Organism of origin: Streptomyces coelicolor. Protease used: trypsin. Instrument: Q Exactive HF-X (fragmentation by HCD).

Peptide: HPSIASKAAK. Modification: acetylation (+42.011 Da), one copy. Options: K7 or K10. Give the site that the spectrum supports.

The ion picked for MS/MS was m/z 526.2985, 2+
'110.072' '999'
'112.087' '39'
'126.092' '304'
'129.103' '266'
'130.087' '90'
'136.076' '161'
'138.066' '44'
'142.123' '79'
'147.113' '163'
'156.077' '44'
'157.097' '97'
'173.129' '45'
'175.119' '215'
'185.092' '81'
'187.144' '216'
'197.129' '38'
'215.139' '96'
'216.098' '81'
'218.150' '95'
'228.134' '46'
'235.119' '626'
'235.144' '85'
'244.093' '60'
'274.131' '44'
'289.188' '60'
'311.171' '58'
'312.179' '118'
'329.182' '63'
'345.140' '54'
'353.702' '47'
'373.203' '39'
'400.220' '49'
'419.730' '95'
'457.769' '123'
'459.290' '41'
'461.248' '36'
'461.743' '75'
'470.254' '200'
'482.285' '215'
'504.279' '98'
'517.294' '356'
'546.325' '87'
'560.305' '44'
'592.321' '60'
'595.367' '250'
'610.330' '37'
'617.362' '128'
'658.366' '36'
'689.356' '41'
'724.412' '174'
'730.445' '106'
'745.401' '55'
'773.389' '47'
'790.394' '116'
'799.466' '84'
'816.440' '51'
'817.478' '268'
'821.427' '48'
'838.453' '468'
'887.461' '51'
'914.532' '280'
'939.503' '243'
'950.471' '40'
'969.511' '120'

Assigned site K7: HPSIASK[+42.0106]AAK. For y1 at 147.113, y2 at 218.150 and y3 at 289.188, K7 gives a match and placement on K10 gives none.

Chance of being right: 99%
Ion assignments: [(147.113, "y1"), (218.150, "y2"), (289.188, "y3"), (459.290, "y4"), (546.325, "y5"), (617.362, "y6"), (730.445, "y7"), (817.478, "y8"), (914.532, "y9"), (457.769, "y9^2+"), (235.119, "b2"), (129.103, "y1-H2O"), (130.087, "y1-NH3"), (799.466, "y8-H2O"), (745.401, "b7-H2O"), (373.203, "b7-H2O^2+"), (816.440, "b8-H2O"), (517.294, "prec-H2O^2+"), (157.097, "int(PS-CO)"), (185.092, "int(PS)"), (311.171, "int(ASK[+42.0106]-H2O)"), (329.182, "int(ASK[+42.0106])"), (400.220, "int(ASK[+42.0106]A)"), (110.072, "imm(H)"), (126.092, "imm(K(ac)-NH3)")]